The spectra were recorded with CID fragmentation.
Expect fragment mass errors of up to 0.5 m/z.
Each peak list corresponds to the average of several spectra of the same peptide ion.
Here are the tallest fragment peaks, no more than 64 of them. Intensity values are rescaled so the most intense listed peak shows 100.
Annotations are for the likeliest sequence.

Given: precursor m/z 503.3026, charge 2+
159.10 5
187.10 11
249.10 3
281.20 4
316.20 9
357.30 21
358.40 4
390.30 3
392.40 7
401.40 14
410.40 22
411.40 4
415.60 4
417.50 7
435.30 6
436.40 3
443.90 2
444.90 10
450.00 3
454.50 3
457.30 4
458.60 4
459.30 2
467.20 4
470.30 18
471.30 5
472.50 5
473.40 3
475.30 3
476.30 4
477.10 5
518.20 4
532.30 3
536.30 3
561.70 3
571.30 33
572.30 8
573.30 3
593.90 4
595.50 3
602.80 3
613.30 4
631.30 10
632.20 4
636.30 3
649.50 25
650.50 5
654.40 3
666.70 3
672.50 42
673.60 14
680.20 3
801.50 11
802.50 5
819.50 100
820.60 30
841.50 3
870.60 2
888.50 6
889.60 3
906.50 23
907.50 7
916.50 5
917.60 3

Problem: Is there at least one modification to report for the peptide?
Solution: No reportable modification.

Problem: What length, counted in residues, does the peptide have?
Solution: Number of residues: 9.

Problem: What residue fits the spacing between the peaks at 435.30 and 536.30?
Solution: That is a gap of 101.00, so it matches threonine (T) (residue mass 101.05).

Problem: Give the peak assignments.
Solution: y7 at 819.50, y6 at 672.50, y5 at 571.30, y7+i at 820.60, b6 at 649.50, y8 at 906.50, y7^2 at 410.40, y3 at 357.30, y4 at 470.30, y7-H2O^2 at 401.40, y6+i at 673.60, y7-H2O at 801.50, b2 at 187.10, y8-H2O^2 at 444.90, b6-H2O at 631.30, b3-H2O at 316.20, y5+i at 572.30, y8+i at 907.50, y8-H2O at 888.50, b4 at 435.30, y4+i at 471.30, b6+i at 650.50, a2 at 159.10, b5-H2O at 518.20, y3+i at 358.40, b6-H2O+i at 632.20, b8-H2O at 841.50, y6-H2O at 654.40, b5 at 536.30

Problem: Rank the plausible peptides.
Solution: VSFTTLPLK
Assignment confidence: 0.99

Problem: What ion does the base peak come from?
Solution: m/z 819.50, ion y7, the last 7 residues (FTTLPLK), charge 1+.

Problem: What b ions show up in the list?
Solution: b2, b4, b5 and b6.

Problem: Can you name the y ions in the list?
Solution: y3, y4, y5, y6, y7 and y8.

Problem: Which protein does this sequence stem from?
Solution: Moderate conductance mechanosensitive channel YbiO (ybiO, P75783), residues 684 to 692.